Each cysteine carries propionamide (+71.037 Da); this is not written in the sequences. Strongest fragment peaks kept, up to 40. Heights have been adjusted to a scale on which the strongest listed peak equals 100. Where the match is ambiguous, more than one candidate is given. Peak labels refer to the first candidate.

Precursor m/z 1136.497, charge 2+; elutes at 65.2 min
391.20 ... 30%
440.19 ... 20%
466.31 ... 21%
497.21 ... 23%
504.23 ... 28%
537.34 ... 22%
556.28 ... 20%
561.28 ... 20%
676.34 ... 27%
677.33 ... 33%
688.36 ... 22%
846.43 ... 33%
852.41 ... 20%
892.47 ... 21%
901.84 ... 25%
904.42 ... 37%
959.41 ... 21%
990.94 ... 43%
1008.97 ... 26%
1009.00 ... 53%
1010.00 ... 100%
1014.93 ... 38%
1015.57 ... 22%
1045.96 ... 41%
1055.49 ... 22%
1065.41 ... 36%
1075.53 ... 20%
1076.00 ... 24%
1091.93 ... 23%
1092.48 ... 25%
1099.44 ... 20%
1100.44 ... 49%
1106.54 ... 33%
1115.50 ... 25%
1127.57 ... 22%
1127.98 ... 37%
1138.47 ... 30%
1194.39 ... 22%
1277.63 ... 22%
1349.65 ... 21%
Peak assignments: {"504.23": "y4", "1349.65": "y12", "1065.41": "b12", "1045.96": "b21^2", "1127.98": "precursor-17^2"}
Peptide call: YEGSGEDGGAAAQS[Formyl]LYIANHAY
Conf.: 0.35
Neutral mass: 2270.979 Da

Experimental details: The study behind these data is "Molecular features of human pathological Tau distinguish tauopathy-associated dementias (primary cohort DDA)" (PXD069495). The sample analysed here came from Homo sapiens. Recorded for this sample: material: cerebral cortex; clinical group: chronic traumatic encephalopathy; extract: sarkosyl-insoluble fraction. Proteolytic enzyme: trypsin. MS/MS acquired on timsTOF Pro.